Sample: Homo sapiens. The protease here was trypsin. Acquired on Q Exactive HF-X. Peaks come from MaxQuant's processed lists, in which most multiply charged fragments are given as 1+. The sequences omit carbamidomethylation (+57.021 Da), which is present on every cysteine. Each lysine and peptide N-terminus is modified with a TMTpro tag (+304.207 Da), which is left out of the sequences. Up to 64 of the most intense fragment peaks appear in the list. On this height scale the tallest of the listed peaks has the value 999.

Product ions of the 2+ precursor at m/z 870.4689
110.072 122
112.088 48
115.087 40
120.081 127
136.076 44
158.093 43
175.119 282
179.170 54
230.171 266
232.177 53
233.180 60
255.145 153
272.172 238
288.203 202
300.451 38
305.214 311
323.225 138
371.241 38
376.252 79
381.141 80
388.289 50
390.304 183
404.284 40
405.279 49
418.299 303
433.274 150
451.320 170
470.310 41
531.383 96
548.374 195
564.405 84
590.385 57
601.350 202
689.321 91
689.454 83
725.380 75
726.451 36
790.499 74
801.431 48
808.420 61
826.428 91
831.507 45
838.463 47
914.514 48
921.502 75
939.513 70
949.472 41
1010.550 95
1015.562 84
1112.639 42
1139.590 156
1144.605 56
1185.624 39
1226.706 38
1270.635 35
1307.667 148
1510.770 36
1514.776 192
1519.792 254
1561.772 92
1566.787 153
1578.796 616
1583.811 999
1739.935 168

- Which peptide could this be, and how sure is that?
  QYETLAEMVVPR (confidence 99%)

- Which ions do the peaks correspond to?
  112.088 is imm R-NH3, 136.076 is imm Y, 158.093 is y1-NH3, 175.119 is y1, 255.145 is y2-NH3, 272.172 is y2, 305.214 is tag ion, 371.241 is y3, 405.279 is a1, 433.274 is b1, 470.310 is y4, 601.350 is y5, 725.380 is b3, 801.431 is y7, 808.420 is b4-H2O, 826.428 is b4, 914.514 is y8, 921.502 is b5-H2O, 939.513 is b5, 1010.550 is b6, 1015.562 is y9, 1139.590 is b7, 1144.605 is y10, 1270.635 is b8, 1307.667 is y11, 1739.935 is parent

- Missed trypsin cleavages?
  Count: 0.